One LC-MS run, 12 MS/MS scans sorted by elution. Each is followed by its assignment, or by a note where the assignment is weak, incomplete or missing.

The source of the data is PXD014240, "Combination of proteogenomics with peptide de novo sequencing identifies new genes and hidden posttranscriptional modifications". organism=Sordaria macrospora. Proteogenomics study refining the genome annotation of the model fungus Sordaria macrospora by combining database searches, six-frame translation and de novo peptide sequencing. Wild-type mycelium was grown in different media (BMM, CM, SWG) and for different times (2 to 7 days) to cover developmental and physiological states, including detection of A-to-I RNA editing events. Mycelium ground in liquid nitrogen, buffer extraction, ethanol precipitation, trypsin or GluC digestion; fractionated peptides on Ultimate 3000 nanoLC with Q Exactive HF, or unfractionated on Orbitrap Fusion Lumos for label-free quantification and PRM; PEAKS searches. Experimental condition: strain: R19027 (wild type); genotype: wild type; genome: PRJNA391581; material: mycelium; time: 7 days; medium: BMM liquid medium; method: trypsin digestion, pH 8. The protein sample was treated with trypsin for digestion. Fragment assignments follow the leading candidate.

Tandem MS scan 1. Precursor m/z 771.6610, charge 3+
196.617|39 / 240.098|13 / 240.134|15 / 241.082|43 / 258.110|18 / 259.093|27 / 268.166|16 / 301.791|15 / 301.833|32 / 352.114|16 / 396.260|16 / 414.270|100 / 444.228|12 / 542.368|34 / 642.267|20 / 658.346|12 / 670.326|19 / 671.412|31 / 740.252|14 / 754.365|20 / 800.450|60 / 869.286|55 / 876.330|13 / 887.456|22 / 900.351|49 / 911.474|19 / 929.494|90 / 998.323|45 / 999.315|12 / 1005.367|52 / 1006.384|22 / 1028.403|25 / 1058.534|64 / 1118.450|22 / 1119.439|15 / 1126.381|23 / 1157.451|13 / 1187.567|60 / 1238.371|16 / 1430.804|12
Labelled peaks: 414.270 y4, 542.368 y5 +K, 671.412 y6 +E, 800.450 y7 +E, 929.494 y8 +E, 1058.534 y9 +E, 1187.567 y10 +E, 1028.403 y17(2+), 740.252 b6, 869.286 b7 +E, 998.323 b8 +E, 1126.381 b9 +Q, 396.260 y4-H2O, 911.474 y8-H2O, 240.134 b2-H2O, 642.267 b6-H3PO4, 900.351 b8-H3PO4, 1157.451 b10-H3PO4, 240.098 int EQ-H2O, 241.082 int EE-H2O, 258.110 int EQ, 259.093 int EE, 268.166 int PAV
Possible sequences:
1. KEES[Phospho]DAEEQEEEEEKPAVK (confidence 85%)
2. other (confidence 15%)
PTMs: phosphorylation on S4
Calculated monoisotopic mass: 2311.9581 Da
Error: +1.3 ppm
Intensity explained: 71%
Backbone bonds with an ion: 11 of 18
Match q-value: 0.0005
Protein match: PARP-type domain-containing protein (SMACR_01311, A0A8S8ZZS9)
Residues: 197-215

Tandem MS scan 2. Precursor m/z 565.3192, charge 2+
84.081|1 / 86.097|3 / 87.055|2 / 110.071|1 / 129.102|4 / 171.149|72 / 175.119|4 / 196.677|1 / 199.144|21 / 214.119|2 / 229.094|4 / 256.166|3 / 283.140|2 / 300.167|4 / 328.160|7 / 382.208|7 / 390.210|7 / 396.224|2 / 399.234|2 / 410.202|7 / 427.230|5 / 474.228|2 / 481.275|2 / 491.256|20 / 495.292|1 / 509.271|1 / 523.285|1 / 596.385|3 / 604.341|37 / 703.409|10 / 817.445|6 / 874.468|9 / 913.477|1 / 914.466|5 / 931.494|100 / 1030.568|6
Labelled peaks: 175.119 y1 +R, 390.210 y3 +SQ, 491.256 y4 +T, 604.341 y5 +L, 703.409 y6 +V, 817.445 y7 +N, 874.468 y8 +G, 931.494 y9 +G, 1030.568 y10 +V, 199.144 b2 +VV, 256.166 b3 +G, 427.230 b5 +GN, 474.228 y4-NH3, 913.477 y9-H2O, 914.466 y9-NH3, 410.202 b5-NH3, 509.271 b6-NH3, 171.149 a2, 399.234 a5, 214.119 int NV, 229.094 int GGN, 328.160 int VGGN, 86.097 imm L/I, 87.055 imm N
Possible sequences:
1. VVGGNVLTSQR (confidence 99%)
PTMs: none
Calculated monoisotopic mass: 1128.6251 Da
Error: -1.1 ppm
Intensity explained: 92%
Backbone bonds with an ion: 9 of 10
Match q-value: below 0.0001
Protein match: 5-oxoprolinase (SMACR_03136, A0A8S8ZXX1)
Residues: 1114-1124

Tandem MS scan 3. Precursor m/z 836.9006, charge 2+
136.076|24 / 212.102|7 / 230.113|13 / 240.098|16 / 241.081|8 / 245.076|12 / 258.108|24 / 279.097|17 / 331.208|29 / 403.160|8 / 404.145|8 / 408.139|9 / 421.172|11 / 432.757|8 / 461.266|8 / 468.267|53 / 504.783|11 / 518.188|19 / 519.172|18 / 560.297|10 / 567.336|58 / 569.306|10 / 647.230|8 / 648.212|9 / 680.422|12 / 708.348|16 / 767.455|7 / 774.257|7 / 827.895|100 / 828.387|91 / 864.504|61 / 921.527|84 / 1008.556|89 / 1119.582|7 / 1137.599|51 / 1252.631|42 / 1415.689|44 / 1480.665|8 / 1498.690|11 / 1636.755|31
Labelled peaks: none made
Possible sequences: no peptide assigned

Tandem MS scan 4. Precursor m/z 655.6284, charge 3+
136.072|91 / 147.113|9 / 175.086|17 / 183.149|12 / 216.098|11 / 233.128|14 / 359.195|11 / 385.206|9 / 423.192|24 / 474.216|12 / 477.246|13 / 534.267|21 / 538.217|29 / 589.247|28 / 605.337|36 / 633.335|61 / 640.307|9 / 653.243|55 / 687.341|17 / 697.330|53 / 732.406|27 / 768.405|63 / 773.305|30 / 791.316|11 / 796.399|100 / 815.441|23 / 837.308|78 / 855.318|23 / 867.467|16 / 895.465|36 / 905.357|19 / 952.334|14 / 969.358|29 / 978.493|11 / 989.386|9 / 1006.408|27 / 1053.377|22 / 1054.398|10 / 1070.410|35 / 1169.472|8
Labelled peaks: 147.113 y1 +K, 423.192 y3 +M[Oxidation]E, 538.217 y4 +D, 653.243 y5 +D, 855.318 y6 +W[Oxidation], 969.358 y7 +N, 1070.410 y8 +T, 1169.472 y9 +V, 640.307 b5, 697.330 b6 +G, 796.399 b7 +V, 895.465 b8 +V, 359.195 y3-CH4SO, 474.216 y4-CH4SO, 589.247 y5-CH4SO, 791.316 y6-CH4SO, 837.308 y6-H2O, 905.357 y7-CH4SO, 952.334 y7-NH3, 1006.408 y8-CH4SO, 1053.377 y8-NH3, 978.493 b9-H2O, 233.128 a2, 768.405 a7, 867.467 a8, 216.098 int TN, 477.246 int PIEH, 534.267 int PIEHG, 633.335 int PIEHGV
Possible sequences:
1. YPIEHGVVTNW[Oxidation]DDM[Oxidation]EK (confidence 90%)
PTMs: oxidation on W11 and oxidation on M14
Calculated monoisotopic mass: 1963.8622 Da
Error: +0.6 ppm
Intensity explained: 75%
Backbone bonds with an ion: 10 of 15
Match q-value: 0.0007
Protein match: Actin (SMACR_04416, A0A8S8ZT67)
Residues: 69-84

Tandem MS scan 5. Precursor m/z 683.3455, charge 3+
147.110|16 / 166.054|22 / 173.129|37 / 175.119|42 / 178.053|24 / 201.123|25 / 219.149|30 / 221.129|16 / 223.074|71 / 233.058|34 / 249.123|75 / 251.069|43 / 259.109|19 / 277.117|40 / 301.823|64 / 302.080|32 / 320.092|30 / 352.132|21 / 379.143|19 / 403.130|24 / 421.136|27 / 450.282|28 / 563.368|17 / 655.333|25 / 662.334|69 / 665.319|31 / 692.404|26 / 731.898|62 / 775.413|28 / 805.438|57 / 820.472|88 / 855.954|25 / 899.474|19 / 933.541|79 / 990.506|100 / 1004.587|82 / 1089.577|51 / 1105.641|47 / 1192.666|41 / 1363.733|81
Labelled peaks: 175.119 y1 +R, 450.282 y3 +FK, 563.368 y4 +L, 692.404 y5 +E, 820.472 y6 +Q, 933.541 y7 +I, 1004.587 y8 +A, 1105.641 y9 +T, 1192.666 y10 +S, 1363.733 y12 +GN, 731.898 y13(2+) +V, 805.438 y14(2+) +F, 855.954 y15(2+) +T, 899.474 y16(2+) +S, 251.069 b2 +M[Dioxidation]S, 233.058 b2-H2O, 320.092 b3-H2O, 421.136 b4-H2O, 223.074 a2, 221.129 int TF-CO, 249.123 int TF
Possible sequences:
1. M[Dioxidation]SSTFVGNSTAIQELFKR (confidence 85%)
2. other (confidence 15%)
PTMs: dioxidation on M1
Calculated monoisotopic mass: 2047.0044 Da
Error: +5.0 ppm
Intensity explained: 59%
Backbone bonds with an ion: 14 of 17
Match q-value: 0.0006

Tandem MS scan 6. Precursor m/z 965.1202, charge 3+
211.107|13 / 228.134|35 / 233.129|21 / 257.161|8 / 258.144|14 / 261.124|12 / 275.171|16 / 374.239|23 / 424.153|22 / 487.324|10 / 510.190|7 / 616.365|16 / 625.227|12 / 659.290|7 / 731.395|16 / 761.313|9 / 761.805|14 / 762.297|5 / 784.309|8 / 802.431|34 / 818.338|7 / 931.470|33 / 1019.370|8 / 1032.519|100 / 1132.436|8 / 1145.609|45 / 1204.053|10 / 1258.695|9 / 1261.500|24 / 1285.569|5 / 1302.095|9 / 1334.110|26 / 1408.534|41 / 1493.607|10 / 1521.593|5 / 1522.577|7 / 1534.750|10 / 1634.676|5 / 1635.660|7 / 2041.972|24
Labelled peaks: 275.171 y2 +QK, 374.239 y3 +V, 487.324 y4 +I, 616.365 y5 +E, 731.395 y6 +D, 802.431 y7 +A, 931.470 y8 +E, 1032.519 y9 +T, 1145.609 y10 +L, 1258.695 y11 +I, 1534.750 y13 +EM[Oxidation], 2041.972 y17, 228.134 b2 +IN, 1635.660 b13, 818.338 b13(2+), 257.161 y2-H2O, 258.144 y2-NH3, 211.107 b2-NH3, 233.129 int PY-CO, 261.124 int PY, 424.153 int PYM[Dioxidation], 625.227 int PYM[Dioxidation]SN, 784.309 int PC[Carbamidomethyl]HIEM[Oxidation]
Possible sequences:
1. INPYM[Dioxidation]SNPC[Carbamidomethyl]HIEM[Oxidation]ILTEADEIVQK (confidence 85%)
2. other (confidence 15%)
PTMs: dioxidation on M5, carbamidomethylation on C9 and oxidation on M13
Calculated monoisotopic mass: 2892.3344 Da
Error: +1.5 ppm
Intensity explained: 71%
Backbone bonds with an ion: 13 of 23
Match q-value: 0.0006
Protein match: Large ribosomal subunit protein uL22 (SMACR_02562, A0A8S8ZDH9)
Residues: 136-159

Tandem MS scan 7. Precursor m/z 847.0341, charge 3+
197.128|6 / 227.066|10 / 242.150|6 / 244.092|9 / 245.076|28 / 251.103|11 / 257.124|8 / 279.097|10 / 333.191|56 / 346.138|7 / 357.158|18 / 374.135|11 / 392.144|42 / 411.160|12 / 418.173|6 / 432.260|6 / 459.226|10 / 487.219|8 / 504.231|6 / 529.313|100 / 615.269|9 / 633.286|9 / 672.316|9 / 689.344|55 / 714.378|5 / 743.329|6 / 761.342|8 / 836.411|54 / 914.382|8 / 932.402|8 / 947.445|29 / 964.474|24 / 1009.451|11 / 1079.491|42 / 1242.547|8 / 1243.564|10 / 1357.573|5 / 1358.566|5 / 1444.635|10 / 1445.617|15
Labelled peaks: 333.191 y2 +WK, 432.260 y3 +V, 529.313 y4 +P, 689.344 y5 +C[Carbamidomethyl], 836.411 y6 +F, 964.474 y7 +Q, 1079.491 y8 +D, 1242.547 y9 +Y, 1357.573 y10 +D, 245.076 b2 +ED, 392.144 b3 +F, 633.286 b5 +LQ, 761.342 b6 +Q, 932.402 b8 +NG, 672.316 y5-NH3, 947.445 y7-NH3, 227.066 b2-H2O, 374.135 b3-H2O, 487.219 b4-H2O, 615.269 b5-H2O, 743.329 b6-H2O, 197.128 int PV, 242.150 int LQ, 244.092 int DQ, 251.103 int YS, 257.124 int QQ, 279.097 int DY, 357.158 int C[Carbamidomethyl]PV, 1358.566 y10 iso1
Possible sequences:
1. EDFLQQNGYSDYDQFC[Carbamidomethyl]PVWK (confidence 75%)
2. other (confidence 25%)

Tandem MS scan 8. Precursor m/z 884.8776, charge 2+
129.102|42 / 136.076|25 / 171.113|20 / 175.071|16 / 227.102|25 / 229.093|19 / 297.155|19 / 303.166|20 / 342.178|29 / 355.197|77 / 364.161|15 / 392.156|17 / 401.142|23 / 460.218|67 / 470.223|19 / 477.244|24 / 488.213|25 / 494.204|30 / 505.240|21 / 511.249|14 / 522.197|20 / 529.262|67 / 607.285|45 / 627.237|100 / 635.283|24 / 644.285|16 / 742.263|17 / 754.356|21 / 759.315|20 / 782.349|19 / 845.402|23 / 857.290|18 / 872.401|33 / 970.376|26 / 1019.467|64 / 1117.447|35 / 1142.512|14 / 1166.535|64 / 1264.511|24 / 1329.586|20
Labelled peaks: 401.142 y3 +KS[Phospho]S, 627.237 y5 +PE, 742.263 y6 +D, 857.290 y7 +D, 970.376 y8 +L, 1117.447 y9 +F, 1264.511 y10 +F, 171.113 b2 +LG, 342.178 b4 +GN, 505.240 b5 +Y, 1142.512 b10, 175.071 y2-H3PO4, 303.166 y3-H3PO4, 529.262 y5-H3PO4, 644.285 y6-H3PO4, 759.315 y7-H3PO4, 872.401 y8-H3PO4, 1019.467 y9-H3PO4, 1166.535 y10-H3PO4, 1329.586 y11-H3PO4, 488.213 b5-NH3, 635.283 b6-NH3, 782.349 b7-NH3, 477.244 a5, 227.102 int PE, 229.093 int GGN, 355.197 int PEK, 392.156 int GGNY, 470.223 int DPEK, 522.197 int PEKS[Phospho], 136.076 imm Y
Possible sequences:
1. LGGNYFFLDDPEKS[Phospho]S (confidence 70%)
2. LGGNYFFLDDPEKSS[Phospho] (confidence 30%)
Localization is not certain.
Protein match: ABC transporter domain-containing protein (SMACR_02792, A0A8S8ZVH1)
Residues: 495-509

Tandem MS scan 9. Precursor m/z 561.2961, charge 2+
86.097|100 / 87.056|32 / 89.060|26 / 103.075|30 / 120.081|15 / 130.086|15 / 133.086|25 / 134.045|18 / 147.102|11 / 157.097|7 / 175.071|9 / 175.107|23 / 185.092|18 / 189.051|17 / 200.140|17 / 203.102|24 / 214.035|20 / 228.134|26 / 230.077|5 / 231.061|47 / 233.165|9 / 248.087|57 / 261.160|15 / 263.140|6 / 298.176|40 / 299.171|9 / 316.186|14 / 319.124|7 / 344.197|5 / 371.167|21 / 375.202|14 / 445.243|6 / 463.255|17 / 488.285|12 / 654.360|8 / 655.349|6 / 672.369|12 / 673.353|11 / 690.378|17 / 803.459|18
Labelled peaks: 134.045 y1 +D, 248.087 y2 +N, 319.124 y3 +A, 203.102 b2 +TT, 316.186 b3 +L, 463.255 b4 +F, 690.378 b6 +LN, 803.459 b7 +L, 230.077 y2-H2O, 231.061 y2-NH3, 185.092 b2-H2O, 298.176 b3-H2O, 445.243 b4-H2O, 672.369 b6-H2O, 673.353 b6-NH3, 175.107 a2, 200.140 int LN-CO, 228.134 int LN, 233.165 int LF-CO, 261.160 int LF, 299.171 int NLA, 375.202 int FLN, 488.285 int LFLN, 86.097 imm L/I, 87.056 imm N, 120.081 imm F
Possible sequences:
1. TTLFLNLAND (confidence 99%)
PTMs: none
Calculated monoisotopic mass: 1120.5764 Da
Error: +1.1 ppm
Intensity explained: 74%
Backbone bonds with an ion: 7 of 9
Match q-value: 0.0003
Protein match: Vacuolar proton pump subunit B (SMACR_06242, A0A8S8ZRD6)
Residues: 232-241

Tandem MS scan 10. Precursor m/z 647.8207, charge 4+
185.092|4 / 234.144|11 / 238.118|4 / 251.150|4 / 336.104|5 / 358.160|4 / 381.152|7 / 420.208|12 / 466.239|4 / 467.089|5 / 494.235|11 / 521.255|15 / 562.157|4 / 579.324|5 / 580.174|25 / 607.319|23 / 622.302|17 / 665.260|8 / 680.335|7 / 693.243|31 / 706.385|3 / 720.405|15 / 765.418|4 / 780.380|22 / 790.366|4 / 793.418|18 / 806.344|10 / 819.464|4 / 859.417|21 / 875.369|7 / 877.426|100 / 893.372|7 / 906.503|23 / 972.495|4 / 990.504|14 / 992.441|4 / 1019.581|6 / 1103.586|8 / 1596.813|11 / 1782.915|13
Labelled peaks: 234.144 y2 +SK, 420.208 y4 +GE, 521.255 y5 +T, 622.302 y6 +T, 780.380 y8 +SA, 877.426 y9 +P, 990.504 y10 +I, 1103.586 y11 +L, 1596.813 y15, 1782.915 y17 +SV, 336.104 b2 +IC[Cysteinyl], 580.174 b4 +ED, 806.344 b6 +IL, 893.372 b7 +S, 992.441 b8 +V, 859.417 y9-H2O, 972.495 y10-H2O, 562.157 b4-H2O, 875.369 b7-H2O, 185.092 int PS, 251.150 int HL, 358.160 int EDI, 381.152 int DQH, 467.089 int C[Cysteinyl]ED, 494.235 int LDQH
Possible sequences:
1. IC[Cysteinyl]EDILSVLDQHLIPSATTGESK (confidence 90%)
PTMs: cysteinylation on C2
Calculated monoisotopic mass: 2587.2510 Da
Error: +1.1 ppm
Intensity explained: 69%
Backbone bonds with an ion: 13 of 22
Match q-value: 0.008
Protein match: 14-3-3 domain-containing protein (SMACR_00625, A0A8S8ZRF9)
Residues: 95-117

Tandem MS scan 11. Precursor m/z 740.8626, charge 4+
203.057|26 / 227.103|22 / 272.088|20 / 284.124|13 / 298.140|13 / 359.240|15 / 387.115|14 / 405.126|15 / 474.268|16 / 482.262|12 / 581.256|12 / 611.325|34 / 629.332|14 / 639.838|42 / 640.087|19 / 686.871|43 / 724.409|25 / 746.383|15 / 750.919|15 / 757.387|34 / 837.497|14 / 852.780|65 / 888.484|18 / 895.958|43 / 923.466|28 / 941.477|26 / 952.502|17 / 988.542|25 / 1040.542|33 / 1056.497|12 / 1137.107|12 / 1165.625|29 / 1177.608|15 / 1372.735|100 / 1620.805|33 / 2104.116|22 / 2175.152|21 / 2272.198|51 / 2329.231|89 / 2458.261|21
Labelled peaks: 359.240 y3 +ALR, 474.268 y4 +D, 611.325 y5 +H, 724.409 y6 +L, 837.497 y7 +L, 1372.735 y11, 686.871 y11(2+), 750.919 y12(2+) +K, 888.484 y14(2+) +FQ, 988.542 y16(2+) +SL, 1137.107 y19(2+) +PAE, 1165.625 y20(2+) +G, 852.780 y22(3+) +PE, 405.126 b4, 272.088 b3-H2O, 387.115 b4-H2O, 227.103 int PE, 284.124 int PEG, 298.140 int PAE, 581.256 int PEGPAE
Possible sequences:
1. DSSDPEGPAESLFQKPYFQLLHDALR (confidence 90%)
PTMs: none
Calculated monoisotopic mass: 2959.4352 Da
Error: -4.7 ppm
Intensity explained: 48%
Backbone bonds with an ion: 12 of 25
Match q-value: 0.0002
Protein match: PABS domain-containing protein (SMACR_06606, A0A8S8ZQ55)
Residues: 166-191

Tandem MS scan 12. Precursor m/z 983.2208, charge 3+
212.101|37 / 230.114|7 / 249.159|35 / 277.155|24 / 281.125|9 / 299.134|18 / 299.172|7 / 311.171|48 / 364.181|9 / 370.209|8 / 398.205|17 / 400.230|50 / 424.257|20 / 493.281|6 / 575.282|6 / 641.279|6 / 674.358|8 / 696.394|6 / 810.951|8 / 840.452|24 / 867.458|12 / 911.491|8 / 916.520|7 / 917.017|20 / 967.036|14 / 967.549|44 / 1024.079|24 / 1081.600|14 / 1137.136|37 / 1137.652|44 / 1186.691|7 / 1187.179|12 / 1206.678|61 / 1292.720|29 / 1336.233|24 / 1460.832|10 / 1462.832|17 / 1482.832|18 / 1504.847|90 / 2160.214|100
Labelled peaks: 400.230 y3 +QPR, 867.458 y8, 696.394 y13(2+), 1504.847 y14 +L, 916.520 y17(2+) +LVD, 967.036 y18(2+) +T, 2160.214 y20 +NL, 1137.136 y21(2+) +L, 1186.691 y22(2+) +V, 277.155 b2 +IY, 364.181 b3 +S, 575.282 b5 +PN, 674.358 b6 +V, 1081.600 b20-NH3(2+), 249.159 a2, 212.101 int PN, 281.125 int SPN-H2O, 299.134 int SPN, 311.171 int PNV, 398.205 int SPNV, 424.257 int PNVL, 917.017 y17(2+) iso1
Possible sequences:
1. IYSPNVLNLTLVDLPGLTRVPVGDQPR at M+1 (confidence 60%)
2. IYSPNVLN[Deamidated]LTLVDLPGLTRVPVGDQPR (confidence 30%)
The extra dalton could be deamidation or an isotope peak.
Protein match: Vacuolar protein sorting-associated protein 1 (SMACR_04485, A0A8S8ZX08)
Residues: 156-182